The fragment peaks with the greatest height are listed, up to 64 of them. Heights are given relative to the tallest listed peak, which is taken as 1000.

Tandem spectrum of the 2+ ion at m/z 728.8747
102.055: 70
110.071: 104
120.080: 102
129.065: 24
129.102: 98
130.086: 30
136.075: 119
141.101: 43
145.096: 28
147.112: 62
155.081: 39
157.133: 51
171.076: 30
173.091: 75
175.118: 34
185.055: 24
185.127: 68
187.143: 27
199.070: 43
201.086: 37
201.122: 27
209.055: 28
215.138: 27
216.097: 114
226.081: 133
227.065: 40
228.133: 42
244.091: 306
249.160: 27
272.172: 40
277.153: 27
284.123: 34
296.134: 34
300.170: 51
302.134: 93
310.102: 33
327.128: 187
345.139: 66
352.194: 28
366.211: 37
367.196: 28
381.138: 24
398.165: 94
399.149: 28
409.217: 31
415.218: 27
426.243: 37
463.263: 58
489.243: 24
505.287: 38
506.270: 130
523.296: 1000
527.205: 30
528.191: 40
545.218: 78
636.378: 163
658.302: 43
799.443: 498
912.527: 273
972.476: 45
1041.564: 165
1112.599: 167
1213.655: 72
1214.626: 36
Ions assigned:
y1	175.12
y2	272.17
y4	426.24
y5	523.30
y6	636.38
y7	799.44
y8	912.53
y9	1041.56
y10	1112.60
y11	1213.66
b2	244.09
b3	345.14
b5	545.22
b6	658.30
y4-17	409.22
y5-17	506.27
b2-18	226.08
b2-17	227.07
b3-18	327.13
b4-18	398.17
b4-17	399.15
b5-18	527.21
b5-17	528.19
a2	216.10
int TA-28	145.10
int PG	155.08
int TA	173.09
int AE	201.09
int IY-28	249.16
int IY	277.15
int ETA-18	284.12
int ETA	302.13
int TAEI	415.22
imm. E	102.06
imm. Y	136.08
Possible peptides:
1. NETAEIYIPPGPR: 0.99
Modifications: none
Molecular formula: C65H101N17O21
Calculated monoisotopic mass: 1455.7358 Da
Share of listed intensity explained: 77%
Bond coverage: 10 of 12
Residues whose order the peaks leave open: N1-E2, P10-G11

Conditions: Protein digestion was performed with trypsin. The experiment used Q Exactive as its mass spectrometer. The peak lists were processed by MaxQuant, which moves fragments of known charge to their 1+ m/z.